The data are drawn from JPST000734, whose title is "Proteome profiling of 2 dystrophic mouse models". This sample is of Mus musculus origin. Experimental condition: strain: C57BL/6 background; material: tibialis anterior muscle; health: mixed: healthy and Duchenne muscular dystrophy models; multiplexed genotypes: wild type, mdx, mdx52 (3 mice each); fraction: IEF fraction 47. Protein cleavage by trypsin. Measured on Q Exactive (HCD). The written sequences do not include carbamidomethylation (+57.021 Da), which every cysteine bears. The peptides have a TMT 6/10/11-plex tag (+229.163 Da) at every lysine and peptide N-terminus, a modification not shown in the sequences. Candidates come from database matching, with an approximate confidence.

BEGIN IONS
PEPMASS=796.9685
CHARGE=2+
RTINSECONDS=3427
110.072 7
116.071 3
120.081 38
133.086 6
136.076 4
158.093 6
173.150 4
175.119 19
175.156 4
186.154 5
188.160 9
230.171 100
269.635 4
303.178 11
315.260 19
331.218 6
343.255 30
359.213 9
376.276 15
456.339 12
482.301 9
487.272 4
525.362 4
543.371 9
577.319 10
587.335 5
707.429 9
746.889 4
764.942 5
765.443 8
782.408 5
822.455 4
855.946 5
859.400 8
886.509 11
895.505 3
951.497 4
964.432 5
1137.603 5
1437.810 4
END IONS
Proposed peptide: LISVEDLW[+31.9898]K
Match probability: 0.90
Close rivals: none found
Matched intensity: 54% | Backbone bonds with an ion: 7 of 8 | Organism: Mus musculus | Precursor neutral mass: 1591.922 Da | Order not shown by the fragments: L7-W8
Fragment annotation: [(230.171, "intact tag"), (315.260, "a1"), (343.255, "b1"), (376.276, "y1"), (456.339, "b2"), (525.362, "b3-H2O"), (543.371, "b3"), (577.319, "y2-NH3"), (707.429, "y3"), (822.455, "y4"), (886.509, "b6"), (951.497, "y5"), (1137.603, "y7")]